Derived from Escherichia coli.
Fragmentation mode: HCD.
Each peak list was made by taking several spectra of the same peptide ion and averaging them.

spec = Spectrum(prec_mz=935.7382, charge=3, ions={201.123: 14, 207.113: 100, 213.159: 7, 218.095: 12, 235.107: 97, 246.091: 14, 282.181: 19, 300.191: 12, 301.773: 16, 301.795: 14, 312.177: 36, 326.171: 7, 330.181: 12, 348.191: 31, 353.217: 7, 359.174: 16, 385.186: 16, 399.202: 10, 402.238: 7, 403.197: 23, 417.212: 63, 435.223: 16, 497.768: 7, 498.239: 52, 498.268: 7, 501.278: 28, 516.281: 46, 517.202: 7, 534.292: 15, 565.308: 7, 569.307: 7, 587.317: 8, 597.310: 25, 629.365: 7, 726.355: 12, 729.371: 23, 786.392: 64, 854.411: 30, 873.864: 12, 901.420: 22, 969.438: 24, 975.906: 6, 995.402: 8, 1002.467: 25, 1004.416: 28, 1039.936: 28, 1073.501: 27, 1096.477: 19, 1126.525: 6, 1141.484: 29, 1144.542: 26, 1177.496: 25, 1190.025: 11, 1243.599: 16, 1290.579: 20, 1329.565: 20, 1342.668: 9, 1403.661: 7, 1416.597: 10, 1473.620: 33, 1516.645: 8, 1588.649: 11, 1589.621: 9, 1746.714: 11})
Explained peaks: 207.113 [a2], 213.159 [internal-VI], 235.107 [b2], 312.177 [y2], 330.181 [b3-H2O], 348.191 [b3], 417.212 [b4-H3PO4], 498.239 [y4], 516.281 [b5-H3PO4], 597.310 [y5], 629.365 [b6-H3PO4], 726.355 [y6], 854.411 [y7], 873.864 [y17++], 969.438 [y8], 975.906 [y19++], 995.402 [y20-H2O++], 1004.416 [y20++], 1039.936 [y21++], 1096.477 [y22++], 1141.484 [y10], 1329.565 [y12], 1416.597 [y13], 1473.620 [y14], 1588.649 [y15], 1746.714 [y17]
Peptide: SFIS(ph)VIAGGFGTDGSSTGDDQEVGEHR
Chance of being right: 0.98
Bond coverage: 18 of 26 | From protein: NAD(P) transhydrogenase subunit beta (pntB, P0AB67) | Residues: 266-292 | Protein's organism: Escherichia coli